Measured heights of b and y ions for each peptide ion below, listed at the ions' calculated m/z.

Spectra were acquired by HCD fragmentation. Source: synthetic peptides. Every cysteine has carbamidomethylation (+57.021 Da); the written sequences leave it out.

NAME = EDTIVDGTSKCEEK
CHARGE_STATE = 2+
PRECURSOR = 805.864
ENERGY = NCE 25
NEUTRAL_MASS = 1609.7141
Peak m/z | rel_int | Annotation
:-: | :-: | :-:
147.1128 | 11 | y1
245.0768 | 3 | b2
276.1554 | 23 | y2
346.1245 | 39 | b3
405.1980 | 3 | y3
441.2053 | 40 | y7^2
459.2086 | 36 | b4
469.7160 | 5 | y8^2
527.2295 | 3 | y9^2
558.2770 | 21 | b5
565.2286 | 17 | y4
576.7637 | 16 | y10^2
633.3057 | 17 | y11^2
673.3039 | 29 | b6
683.8296 | 99 | y12^2
693.3236 | 6 | y5
741.3430 | 13 | y13^2
780.3557 | 15 | y6
831.3730 | 2 | b8
881.4033 | 9 | y7
938.4247 | 91 | y8
1053.4517 | 100 | y9
1152.5201 | 74 | y10
1265.6042 | 3 | y11
1335.5732 | 19 | b12
1464.6158 | 6 | b13
END

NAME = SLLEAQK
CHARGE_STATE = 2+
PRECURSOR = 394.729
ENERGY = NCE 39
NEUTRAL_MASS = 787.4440
Peak m/z | rel_int | Annotation
:-: | :-: | :-:
147.1128 | 75 | y1
201.1234 | 64 | b2
275.1714 | 37 | y2
314.2074 | 3 | b3
346.2085 | 100 | y3
475.2511 | 46 | y4
588.3351 | 60 | y5
END

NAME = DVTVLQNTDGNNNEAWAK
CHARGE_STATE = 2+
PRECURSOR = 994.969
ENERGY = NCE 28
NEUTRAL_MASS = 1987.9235
Peak m/z | rel_int | Annotation
:-: | :-: | :-:
147.1128 | 16 | y1
215.1026 | 26 | b2
218.1499 | 50 | y2
316.1503 | 77 | b3
404.2292 | 43 | y3
415.2187 | 80 | b4
475.2664 | 32 | y4
528.3028 | 36 | b5
604.3090 | 14 | y5
656.3614 | 10 | b6
667.2920 | 2 | y12^2
718.3519 | 14 | y6
731.3213 | 9 | y13^2
787.8633 | 16 | y14^2
832.3948 | 20 | y7
871.4520 | 5 | b8
887.9214 | 3 | y16^2
946.4377 | 9 | y8
1003.4592 | 49 | y9
1118.4861 | 45 | y10
1157.5433 | 3 | b11
1219.5338 | 52 | y11
1333.5768 | 100 | y12
1461.6353 | 55 | y13
1574.7194 | 61 | y14
1673.7878 | 5 | y15
END

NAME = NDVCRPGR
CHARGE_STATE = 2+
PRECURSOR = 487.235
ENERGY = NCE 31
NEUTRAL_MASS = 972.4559
Peak m/z | rel_int | Annotation
:-: | :-: | :-:
175.1190 | 15 | y1
230.0771 | 22 | b2
329.1456 | 5 | b3
329.1932 | 20 | y3
372.7003 | 100 | y6^2
645.2773 | 7 | b5
END

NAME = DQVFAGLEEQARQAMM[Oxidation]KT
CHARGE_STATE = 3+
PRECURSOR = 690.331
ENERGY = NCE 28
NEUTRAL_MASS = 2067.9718
Peak m/z | rel_int | Annotation
:-: | :-: | :-:
120.0655 | 1 | y1
244.0928 | 100 | b2
248.1605 | 4 | y2
299.1404 | 1 | y5^2
343.1612 | 32 | b3
395.1959 | 3 | y3
476.7388 | 1 | y8^2
490.2296 | 5 | b4
526.2364 | 1 | y4
540.7681 | 1 | y9^2
561.2667 | 2 | b5
597.2735 | 1 | y5
605.2894 | 2 | y10^2
618.2882 | 1 | b6
669.8107 | 6 | y11^2
725.3320 | 1 | y6
726.3527 | 4 | y12^2
731.3723 | 1 | b7
754.8634 | 38 | y13^2
772.3786 | 1 | b14^2
790.3820 | 45 | y14^2
863.9162 | 89 | y15^2
913.4504 | 48 | y16^2
952.4703 | 1 | y8
1080.5288 | 1 | y9
1209.5714 | 1 | y10
END

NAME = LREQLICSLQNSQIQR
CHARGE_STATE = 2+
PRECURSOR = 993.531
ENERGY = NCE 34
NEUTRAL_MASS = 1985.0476
Peak m/z | rel_int | Annotation
:-: | :-: | :-:
175.1190 | 86 | y1
303.1775 | 34 | y2
399.2350 | 50 | b3
753.4617 | 29 | b6
913.4924 | 28 | b7
986.5378 | 33 | y8
1113.6085 | 28 | b9
1233.6005 | 100 | y10
1241.6671 | 28 | b10
1346.6846 | 63 | y11
1459.7686 | 35 | y12
1570.8007 | 43 | b13
1716.8698 | 45 | y14
END

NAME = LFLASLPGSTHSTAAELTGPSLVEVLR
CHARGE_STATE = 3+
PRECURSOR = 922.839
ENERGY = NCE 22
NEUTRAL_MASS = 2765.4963
Peak m/z | rel_int | Annotation
:-: | :-: | :-:
175.1190 | 5 | y1
261.1598 | 43 | b2
288.2030 | 5 | y2
374.2438 | 29 | b3
387.2714 | 4 | y3
445.2809 | 20 | b4
456.7793 | 25 | y8^2
485.2900 | 9 | y9^2
516.3140 | 8 | y4
532.3130 | 17 | b5
535.8138 | 12 | y10^2
562.8086 | 1 | b11^2
592.3559 | 8 | y11^2
615.3824 | 11 | y5
645.3970 | 41 | b6
656.8772 | 3 | y12^2
692.3670 | 4 | b14^2
727.8856 | 5 | b15^2
728.4665 | 2 | y6
792.4069 | 31 | b16^2
815.4985 | 2 | y7
848.9489 | 21 | b17^2
890.4836 | 14 | y17^2
899.4727 | 22 | b18^2
912.5513 | 57 | y8
927.9835 | 11 | b19^2
941.0074 | 4 | y18^2
969.5728 | 61 | y9
976.5098 | 1 | b20^2
984.5234 | 1 | y19^2
1013.0342 | 3 | y20^2
1020.0258 | 1 | b21^2
1061.5605 | 100 | y21^2
1070.6205 | 37 | y10
1076.5679 | 1 | b22^2
1118.1027 | 10 | y22^2
1124.6099 | 1 | b11
1126.1021 | 1 | b23^2
1161.6187 | 21 | y23^2
1183.7045 | 7 | y11
1190.6234 | 9 | b24^2
1197.1372 | 16 | y24^2
1253.6792 | 13 | y25^2
1312.7471 | 3 | y12
1383.7267 | 3 | b14
1454.7638 | 2 | b15
1583.8064 | 2 | b16
1696.8905 | 2 | b17
1797.9381 | 1 | b18
1854.9596 | 1 | b19
END

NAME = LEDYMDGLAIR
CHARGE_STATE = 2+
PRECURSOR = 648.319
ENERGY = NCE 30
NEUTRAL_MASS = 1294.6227
Peak m/z | rel_int | Annotation
:-: | :-: | :-:
175.1190 | 9 | y1
243.1339 | 37 | b2
288.2030 | 4 | y2
358.1609 | 35 | b3
359.2401 | 10 | y3
472.3242 | 3 | y4
521.2242 | 3 | b4
529.3456 | 38 | y5
644.3726 | 46 | y6
775.4131 | 53 | y7
938.4764 | 33 | y8
1053.5034 | 100 | y9
1182.5459 | 16 | y10
END

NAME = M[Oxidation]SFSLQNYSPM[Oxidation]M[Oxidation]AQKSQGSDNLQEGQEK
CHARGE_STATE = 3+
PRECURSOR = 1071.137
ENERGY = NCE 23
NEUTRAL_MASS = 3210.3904
Peak m/z | rel_int | Annotation
:-: | :-: | :-:
235.0747 | 59 | b2
382.1431 | 87 | b3
461.2354 | 22 | y4
469.1751 | 36 | b4
582.2592 | 18 | b5
590.2780 | 31 | y5
710.3178 | 20 | b6
710.3210 | 20 | y13^2
718.3366 | 14 | y6
774.3685 | 43 | y14^2
824.3607 | 15 | b7
831.4207 | 18 | y7
945.4636 | 26 | y8
987.4241 | 27 | b8
1069.4780 | 98 | y19^2
1074.4561 | 31 | b9
1112.9941 | 100 | y20^2
1194.5258 | 40 | y21^2
1204.5441 | 35 | y11
1251.5472 | 43 | y22^2
1315.5765 | 60 | y23^2
1415.6345 | 13 | y25^2
1419.6346 | 28 | y13
END